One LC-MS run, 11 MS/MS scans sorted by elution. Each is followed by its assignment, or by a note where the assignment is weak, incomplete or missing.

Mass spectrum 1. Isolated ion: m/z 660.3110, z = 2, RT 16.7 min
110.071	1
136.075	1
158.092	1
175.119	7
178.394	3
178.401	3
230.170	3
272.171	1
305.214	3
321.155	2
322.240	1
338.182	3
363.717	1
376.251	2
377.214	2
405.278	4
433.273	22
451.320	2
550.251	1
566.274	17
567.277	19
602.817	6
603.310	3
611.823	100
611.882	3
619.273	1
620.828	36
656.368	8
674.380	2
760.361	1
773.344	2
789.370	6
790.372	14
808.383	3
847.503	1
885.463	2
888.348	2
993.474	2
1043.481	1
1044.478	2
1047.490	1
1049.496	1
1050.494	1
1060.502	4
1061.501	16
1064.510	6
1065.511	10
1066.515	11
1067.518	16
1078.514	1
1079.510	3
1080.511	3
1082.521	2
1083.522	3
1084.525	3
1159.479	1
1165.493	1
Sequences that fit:
1. (tmtpro)-QPGS(ph)PMYR, 99%
Taxon: Homo sapiens; Order not fixed by the main ion series: P2-S4, P5-M6
Interpreted peaks: immonium Y 136.075 | y1-NH3 158.092 | y1 175.119 | whole tag 305.214 | y2-NH3 321.155 | y2 338.182 | a1 405.278 | b1 433.273 | y4 566.274 | b4-H3PO4 656.368 | y7-H3PO4 789.370

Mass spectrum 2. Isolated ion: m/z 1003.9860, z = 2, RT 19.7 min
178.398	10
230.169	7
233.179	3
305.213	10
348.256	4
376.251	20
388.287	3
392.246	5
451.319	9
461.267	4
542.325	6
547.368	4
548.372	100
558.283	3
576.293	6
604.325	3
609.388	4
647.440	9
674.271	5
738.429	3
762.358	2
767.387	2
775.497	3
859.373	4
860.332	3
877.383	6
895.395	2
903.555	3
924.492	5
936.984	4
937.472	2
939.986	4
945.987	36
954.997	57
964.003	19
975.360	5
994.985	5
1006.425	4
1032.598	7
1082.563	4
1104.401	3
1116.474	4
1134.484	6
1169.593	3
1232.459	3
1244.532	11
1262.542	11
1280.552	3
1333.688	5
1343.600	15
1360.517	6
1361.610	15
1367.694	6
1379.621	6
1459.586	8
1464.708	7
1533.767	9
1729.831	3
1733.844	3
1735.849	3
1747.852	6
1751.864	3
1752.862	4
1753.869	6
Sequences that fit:
1. (tmtpro)-SS(ph)DGEDEQQVPK(tmtpro), 95%
Taxon: Homo sapiens; Order not fixed by the main ion series: S2-D3, G4-E5
Interpreted peaks: whole tag 305.213 | b1 392.246 | y1 451.319 | b2-H3PO4 461.267 | y2 548.372 | b3-H3PO4 576.293 | y3 647.440 | b3 674.271 | b5-H3PO4 762.358 | y4 775.497 | b5 860.332 | b6-H3PO4 877.383 | y5 903.555 | precursor-H3PO4++ 954.997 | b6 975.360 | b7-H3PO4 1006.425 | y6 1032.598 | b7 1104.401 | b8-H3PO4 1134.484 | b8 1232.459 | b9-H3PO4 1262.542 | y9 1333.688 | b9 1360.517 | b10-H3PO4 1361.610 | b10 1459.586

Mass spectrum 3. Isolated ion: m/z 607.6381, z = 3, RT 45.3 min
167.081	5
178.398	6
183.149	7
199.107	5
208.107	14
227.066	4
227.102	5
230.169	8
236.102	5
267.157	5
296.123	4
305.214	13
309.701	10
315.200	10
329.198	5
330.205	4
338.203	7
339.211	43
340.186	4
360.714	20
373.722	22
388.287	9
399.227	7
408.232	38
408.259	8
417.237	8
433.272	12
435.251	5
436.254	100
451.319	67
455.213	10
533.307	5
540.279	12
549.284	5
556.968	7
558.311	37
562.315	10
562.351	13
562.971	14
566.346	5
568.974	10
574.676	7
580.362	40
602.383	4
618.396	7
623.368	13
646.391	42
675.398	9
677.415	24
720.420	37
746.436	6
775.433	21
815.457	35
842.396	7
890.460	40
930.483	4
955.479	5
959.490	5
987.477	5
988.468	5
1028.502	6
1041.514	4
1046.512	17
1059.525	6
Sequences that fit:
1. (tmtpro)-MPIEDSS(ph)PEK(tmtpro), 95%
Taxon: Homo sapiens; Order not fixed by the main ion series: S6-S7
Interpreted peaks: internal PE-CO 199.107 | internal PE 227.102 | whole tag 305.214 | y3-H2O++ 330.205 | y3++ 339.211 | internal PIE 340.186 | y4-H3PO4++ 373.722 | a1 408.259 | y5-H3PO4++ 417.237 | b1 436.254 | y1 451.319 | internal PIED 455.213 | b2 533.307 | y2-H2O 562.351 | y2 580.362 | a3 618.396 | b3 646.391 | y3 677.415 | y4-H3PO4 746.436 | b4 775.433 | b5 890.460 | b6-H2O 959.490 | b7-H3PO4 1046.512

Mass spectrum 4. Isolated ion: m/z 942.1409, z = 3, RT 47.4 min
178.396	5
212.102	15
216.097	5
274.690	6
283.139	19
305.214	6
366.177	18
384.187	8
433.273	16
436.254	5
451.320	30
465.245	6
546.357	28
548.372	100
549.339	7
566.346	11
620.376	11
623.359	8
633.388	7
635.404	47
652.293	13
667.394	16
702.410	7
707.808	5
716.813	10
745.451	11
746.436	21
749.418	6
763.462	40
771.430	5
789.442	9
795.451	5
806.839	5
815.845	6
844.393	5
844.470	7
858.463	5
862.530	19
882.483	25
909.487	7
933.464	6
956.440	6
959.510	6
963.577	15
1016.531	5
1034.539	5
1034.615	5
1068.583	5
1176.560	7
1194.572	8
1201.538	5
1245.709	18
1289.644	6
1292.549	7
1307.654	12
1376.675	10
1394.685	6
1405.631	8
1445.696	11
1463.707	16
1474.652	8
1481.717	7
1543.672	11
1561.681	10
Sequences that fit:
1. (tmtpro)-QISS(ph)SSTGC(cam)LSSPNATVQSPK(tmtpro), 55%
2. (tmtpro)-QISSS(ph)STGC(cam)LSSPNATVQSPK(tmtpro), 25%
3. (tmtpro)-QISSSS(ph)TGC(cam)LSSPNATVQSPK(tmtpro), 15%
Same sequence; the site is what is uncertain.
Taxon: Homo sapiens
Interpreted peaks (top candidate): internal PN 212.102 | internal QS 216.097 | y2++ 274.690 | internal PNA 283.139 | whole tag 305.214 | internal PNAT 384.187 | b1 433.273 | y1 451.320 | b2 546.357 | y2 548.372 | y9++ 623.359 | b3 633.388 | y3 635.404 | b4-H3PO4 702.410 | y4-H2O 745.451 | y4-NH3 746.436 | y4 763.462 | b5-H3PO4 789.442 | y5 862.530 | precursor-H3PO4+++ 909.487 | b6-H2O 956.440 | y6 963.577 | b8-H3PO4 1034.539 | y7 1034.615 | b9-H3PO4 1194.572 | y9 1245.709 | b9 1292.549 | b10-H3PO4 1307.654 | b11-H3PO4 1394.685 | b10 1405.631 | b11-H2O 1474.652 | b12-H3PO4 1481.717 | b12-H2O 1561.681

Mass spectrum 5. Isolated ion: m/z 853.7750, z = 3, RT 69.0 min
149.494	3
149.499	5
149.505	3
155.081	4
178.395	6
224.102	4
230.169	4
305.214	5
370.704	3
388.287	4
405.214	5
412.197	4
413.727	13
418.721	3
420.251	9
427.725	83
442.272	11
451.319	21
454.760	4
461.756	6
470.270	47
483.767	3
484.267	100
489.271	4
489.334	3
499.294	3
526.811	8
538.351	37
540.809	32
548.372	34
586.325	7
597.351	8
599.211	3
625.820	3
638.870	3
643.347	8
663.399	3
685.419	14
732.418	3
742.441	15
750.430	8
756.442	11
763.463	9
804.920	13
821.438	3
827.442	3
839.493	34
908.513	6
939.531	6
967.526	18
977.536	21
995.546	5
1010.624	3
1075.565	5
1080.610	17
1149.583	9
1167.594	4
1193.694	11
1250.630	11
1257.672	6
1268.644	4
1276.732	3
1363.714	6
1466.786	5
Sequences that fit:
1. (tmtpro)-HGSGPNIILTGDSS(ph)PGFSK(tmtpro), 98%
Taxon: Homo sapiens; Order not fixed by the main ion series: T10-D12, S13-S14
Interpreted peaks: internal GP 155.081 | whole tag 305.214 | b5++ 370.704 | b6-H2O++ 418.721 | y5++ 420.251 | b6++ 427.725 | b1 442.272 | y1 451.319 | y6-H3PO4++ 454.760 | b7++ 484.267 | b2 499.294 | y2 538.351 | b8++ 540.809 | b3 586.325 | b9++ 597.351 | b10-H2O++ 638.870 | b4 643.347 | y3 685.419 | y4 742.441 | y5 839.493 | y6-H3PO4 908.513 | a7 939.531 | b7 967.526 | y7-H3PO4 995.546 | b8 1080.610 | y9-H3PO4 1167.594 | b9 1193.694 | y10-H3PO4 1268.644 | b10-H2O 1276.732 | b12 1466.786

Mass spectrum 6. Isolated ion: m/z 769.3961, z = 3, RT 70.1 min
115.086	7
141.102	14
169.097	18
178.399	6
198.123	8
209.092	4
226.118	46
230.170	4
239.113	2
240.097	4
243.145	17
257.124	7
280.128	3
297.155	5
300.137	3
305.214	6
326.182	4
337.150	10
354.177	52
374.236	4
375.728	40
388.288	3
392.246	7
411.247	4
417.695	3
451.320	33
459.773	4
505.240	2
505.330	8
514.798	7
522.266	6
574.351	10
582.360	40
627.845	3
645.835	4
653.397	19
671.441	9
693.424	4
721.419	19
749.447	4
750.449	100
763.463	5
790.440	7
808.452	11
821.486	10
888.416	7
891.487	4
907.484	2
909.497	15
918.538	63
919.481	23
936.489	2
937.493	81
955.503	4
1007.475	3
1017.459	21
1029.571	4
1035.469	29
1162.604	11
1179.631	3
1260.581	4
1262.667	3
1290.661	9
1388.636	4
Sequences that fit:
1. (tmtpro)-SLS(ph)FSEPQQPAPAMK(tmtpro), 98%
Taxon: Homo sapiens; Order not fixed by the main ion series: S3-E6, P7-Q8
Interpreted peaks: internal PA-CO 141.102 | internal PA 169.097 | internal PQ-CO 198.123 | internal PQ 226.118 | internal QQ 257.124 | internal QPA 297.155 | internal PAM 300.137 | whole tag 305.214 | internal PQQ 354.177 | y4++ 375.728 | b1 392.246 | y5++ 411.247 | y1 451.320 | y6++ 459.773 | b2 505.330 | internal PQQPA 522.266 | b3-H3PO4 574.351 | y2 582.360 | y9-NH3++ 627.845 | y3 653.397 | b4-H3PO4 721.419 | y4 750.449 | b5-H3PO4 808.452 | y5 821.486 | b5-H2O 888.416 | y6 918.538 | b6-H3PO4 937.493 | a6 1007.475 | b6-H2O 1017.459 | y7-NH3 1029.571 | b6 1035.469 | b8-H3PO4 1162.604 | b8 1260.581 | b9-H3PO4 1290.661 | b9 1388.636

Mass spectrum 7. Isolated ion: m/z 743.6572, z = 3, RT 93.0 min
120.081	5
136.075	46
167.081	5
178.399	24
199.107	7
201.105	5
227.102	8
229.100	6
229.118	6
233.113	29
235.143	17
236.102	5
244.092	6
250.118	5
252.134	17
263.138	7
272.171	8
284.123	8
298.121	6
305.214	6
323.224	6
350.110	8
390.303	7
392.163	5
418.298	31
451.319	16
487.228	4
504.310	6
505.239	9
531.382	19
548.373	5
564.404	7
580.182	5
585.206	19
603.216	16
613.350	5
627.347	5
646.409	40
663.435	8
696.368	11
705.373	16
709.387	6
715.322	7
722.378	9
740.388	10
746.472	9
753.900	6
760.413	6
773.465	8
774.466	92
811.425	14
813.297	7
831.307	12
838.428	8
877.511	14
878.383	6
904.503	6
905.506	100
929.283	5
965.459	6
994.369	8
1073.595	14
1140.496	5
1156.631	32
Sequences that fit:
1. (tmtpro)-ILDQMPAT(ph)PSS(ph)PMYVD, 75%
2. (tmtpro)-ILDQMPAT(ph)PS(ph)SPMYVD, 15%
3. (tmtpro)-ILDQMPATPS(ph)S(ph)PMYVD, 5%
Same sequence; the site is what is uncertain.
Taxon: Homo sapiens
Interpreted peaks (top candidate): immonium Y 136.075 | internal MP-CO 201.105 | internal MP 229.100 | internal LD 229.118 | y2 233.113 | internal YV-CO 235.143 | internal DQ 244.092 | internal YV 263.138 | whole tag 305.214 | internal PAT(ph) 350.110 | a1 390.303 | internal PMY 392.163 | b1 418.298 | b2 531.382 | internal PSS(ph)PM 580.182 | b3 646.409 | a4 746.472 | b4 774.466 | a5 877.511 | b5 905.506 | b7 1073.595 | b8-H3PO4 1156.631

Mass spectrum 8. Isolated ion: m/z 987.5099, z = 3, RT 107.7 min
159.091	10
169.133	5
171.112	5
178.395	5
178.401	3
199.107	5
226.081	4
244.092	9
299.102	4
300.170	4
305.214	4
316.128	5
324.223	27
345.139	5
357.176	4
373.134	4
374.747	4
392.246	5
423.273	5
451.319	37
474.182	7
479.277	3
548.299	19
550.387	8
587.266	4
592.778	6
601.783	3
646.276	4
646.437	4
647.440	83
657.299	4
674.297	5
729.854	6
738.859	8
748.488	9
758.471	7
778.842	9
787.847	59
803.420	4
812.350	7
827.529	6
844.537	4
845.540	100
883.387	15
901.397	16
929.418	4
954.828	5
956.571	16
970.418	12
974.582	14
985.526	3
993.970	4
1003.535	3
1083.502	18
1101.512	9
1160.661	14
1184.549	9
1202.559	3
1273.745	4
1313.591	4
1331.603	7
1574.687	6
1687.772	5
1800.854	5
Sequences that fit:
1. (tmtpro)-SSS(ph)PSASLTENELLWEPTPVK(tmtpro), 98%
Taxon: Homo sapiens; Order not fixed by the main ion series: P4-A6, S7-L8, N11-E12
Interpreted peaks: immonium W 159.091 | internal PT-CO 171.112 | internal PT 199.107 | internal EN-H2O 226.081 | internal EN 244.092 | internal LW 300.170 | whole tag 305.214 | internal WE 316.128 | y3++ 324.223 | internal TEN 345.139 | internal NEL 357.176 | internal ENE 373.134 | y4++ 374.747 | b1 392.246 | y5++ 423.273 | y1 451.319 | internal TENE 474.182 | b2 479.277 | b3-H3PO4 548.299 | y2 550.387 | b3 646.276 | y3 647.440 | y4 748.488 | b6-H3PO4 803.420 | b5-H2O 812.350 | y5-H2O 827.529 | y5 845.540 | b6-H2O 883.387 | b6 901.397 | y6-H2O 956.571 | b7-H2O 970.418 | y6 974.582 | b8-H3PO4 1003.535 | b8-H2O 1083.502 | b8 1101.512 | y7 1160.661 | b9-H2O 1184.549 | b9 1202.559 | y8 1273.745 | b10-H2O 1313.591 | b10 1331.603 | b12 1574.687 | b13 1687.772 | b14 1800.854

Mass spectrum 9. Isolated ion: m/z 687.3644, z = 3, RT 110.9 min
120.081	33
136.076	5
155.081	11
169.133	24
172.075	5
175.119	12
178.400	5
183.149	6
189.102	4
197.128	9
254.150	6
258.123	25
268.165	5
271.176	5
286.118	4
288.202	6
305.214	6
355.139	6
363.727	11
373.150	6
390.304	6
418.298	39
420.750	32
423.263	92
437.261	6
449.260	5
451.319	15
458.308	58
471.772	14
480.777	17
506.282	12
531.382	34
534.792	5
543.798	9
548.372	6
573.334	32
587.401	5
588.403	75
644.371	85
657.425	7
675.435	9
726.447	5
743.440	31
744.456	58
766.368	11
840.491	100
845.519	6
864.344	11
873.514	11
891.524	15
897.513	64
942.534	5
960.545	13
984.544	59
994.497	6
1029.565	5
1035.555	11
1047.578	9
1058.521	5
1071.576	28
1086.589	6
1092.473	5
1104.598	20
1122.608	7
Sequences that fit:
1. (tmtpro)-LLGSS(ph)FSSGPVADGIIR, 95%
Taxon: Homo sapiens; Order not fixed by the main ion series: S5-F6, G14-I15
Interpreted peaks: immonium F 120.081 | internal GP 155.081 | internal PV-CO 169.133 | y1 175.119 | internal PV 197.128 | internal GPV 254.150 | internal PVA 268.165 | y2-NH3 271.176 | y2 288.202 | whole tag 305.214 | a1 390.304 | b1 418.298 | y8++ 420.750 | y9++ 449.260 | y4 458.308 | b2 531.382 | y5 573.334 | b3 588.403 | y6 644.371 | b4-H2O 657.425 | b4 675.435 | y7 743.440 | b5-H3PO4 744.456 | y8 840.491 | b6-H3PO4 891.524 | y9 897.513 | y10 984.544 | b7-H2O 1058.521 | y11 1071.576 | b9-H3PO4 1122.608

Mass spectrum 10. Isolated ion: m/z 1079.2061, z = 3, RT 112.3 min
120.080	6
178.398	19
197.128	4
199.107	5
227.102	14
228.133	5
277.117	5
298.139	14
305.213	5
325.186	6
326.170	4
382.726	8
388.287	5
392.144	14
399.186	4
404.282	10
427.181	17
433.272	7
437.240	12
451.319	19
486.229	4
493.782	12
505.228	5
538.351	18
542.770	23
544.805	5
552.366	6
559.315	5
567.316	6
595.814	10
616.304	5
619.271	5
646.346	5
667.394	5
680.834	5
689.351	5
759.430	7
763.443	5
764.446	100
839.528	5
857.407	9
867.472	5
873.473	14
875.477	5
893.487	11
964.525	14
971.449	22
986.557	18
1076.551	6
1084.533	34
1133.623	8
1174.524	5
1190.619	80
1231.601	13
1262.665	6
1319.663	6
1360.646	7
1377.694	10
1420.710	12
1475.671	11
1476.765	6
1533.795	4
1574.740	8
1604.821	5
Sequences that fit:
1. (tmtpro)-QGS(ph)SLNLFEDVQITEPEAEPESK(tmtpro), 80%
2. (tmtpro)-QGSS(ph)LNLFEDVQITEPEAEPESK(tmtpro), 20%
Same sequence; the site is what is uncertain.
Taxon: Homo sapiens
Interpreted peaks (top candidate): immonium F 120.080 | internal EP-CO 199.107 | internal EP 227.102 | internal LN 228.133 | internal FE 277.117 | internal PEA 298.139 | whole tag 305.213 | y4++ 382.726 | internal FED 392.144 | internal EPEA 427.181 | b1 433.272 | y1 451.319 | internal LFED 505.228 | y2 538.351 | b3-H3PO4 559.315 | y8++ 595.814 | b4-H3PO4 646.346 | y3 667.394 | b5-H3PO4 759.430 | y4 764.446 | b5 857.407 | b6-H3PO4 873.473 | y5-H2O 875.477 | y5 893.487 | y6 964.525 | b6 971.449 | b7-H3PO4 986.557 | b7 1084.533 | b8-H3PO4 1133.623 | y8 1190.619 | b8 1231.601 | b9-H3PO4 1262.665 | y9 1319.663 | b9 1360.646 | b10-H3PO4 1377.694 | y10 1420.710 | b10 1475.671 | b11-H3PO4 1476.765 | y11 1533.795 | b11 1574.740 | b12-H3PO4 1604.821

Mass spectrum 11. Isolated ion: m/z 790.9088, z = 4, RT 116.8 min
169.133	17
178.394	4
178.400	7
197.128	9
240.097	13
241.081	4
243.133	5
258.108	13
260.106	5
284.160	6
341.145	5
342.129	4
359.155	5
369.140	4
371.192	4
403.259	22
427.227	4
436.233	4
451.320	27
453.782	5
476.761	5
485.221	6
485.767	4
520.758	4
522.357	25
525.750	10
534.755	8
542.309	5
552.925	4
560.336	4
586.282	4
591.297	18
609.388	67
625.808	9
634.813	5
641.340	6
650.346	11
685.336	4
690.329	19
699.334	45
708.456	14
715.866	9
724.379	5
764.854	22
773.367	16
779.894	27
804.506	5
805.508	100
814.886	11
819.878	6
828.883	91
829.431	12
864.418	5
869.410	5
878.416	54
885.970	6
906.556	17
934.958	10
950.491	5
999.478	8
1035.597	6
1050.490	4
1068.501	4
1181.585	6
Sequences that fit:
1. (tmtpro)-S(ph)SVSHSVLSEMQVIEQETPVSAK(tmtpro), 35%
2. (tmtpro)-SSVS(ph)HSVLSEMQVIEQETPVSAK(tmtpro), 35%
3. (tmtpro)-SS(ph)VSHSVLSEMQVIEQETPVSAK(tmtpro), 25%
Same sequence; the site is what is uncertain.
Taxon: Homo sapiens
Interpreted peaks (top candidate): internal PV-CO 169.133 | internal PV 197.128 | internal EQ-H2O 240.097 | internal IE 243.133 | internal EQ 258.108 | internal MQ 260.106 | internal PVS 284.160 | internal QET-H2O 341.145 | internal QET 359.155 | internal IEQ 371.192 | y5++ 403.259 | b6-H3PO4++ 436.233 | y1 451.320 | y6++ 453.782 | b6++ 485.221 | b7-H3PO4++ 485.767 | y2 522.357 | b7-H2O++ 525.750 | b7++ 534.755 | b8-H3PO4++ 542.309 | b3-H3PO4 560.336 | b8++ 591.297 | y3 609.388 | b9-H2O++ 625.808 | b9++ 634.813 | b10-H3PO4++ 650.346 | b10-H2O++ 690.329 | b10++ 699.334 | y4 708.456 | b11-H3PO4++ 715.866 | b11++ 764.854 | b12-H3PO4++ 779.894 | y5 805.508 | b12-H2O++ 819.878 | b12++ 828.883 | b13-H3PO4++ 829.431 | b13-H2O++ 869.410 | b13++ 878.416 | b14-H3PO4++ 885.970 | y6 906.556 | b14++ 934.958 | b15-H3PO4++ 950.491 | b15++ 999.478 | y7 1035.597 | b7-H2O 1050.490 | b7 1068.501 | b8 1181.585

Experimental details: Sample organism: Homo sapiens. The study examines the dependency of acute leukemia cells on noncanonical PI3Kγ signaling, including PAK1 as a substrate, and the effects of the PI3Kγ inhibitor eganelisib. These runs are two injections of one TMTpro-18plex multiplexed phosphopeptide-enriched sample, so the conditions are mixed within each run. Sample conditions: extract: phosphopeptide enrichment (Fe-NTA). Digest: trypsin. Tandem mass spectra were obtained on Orbitrap Fusion Lumos by means of HCD fragmentation.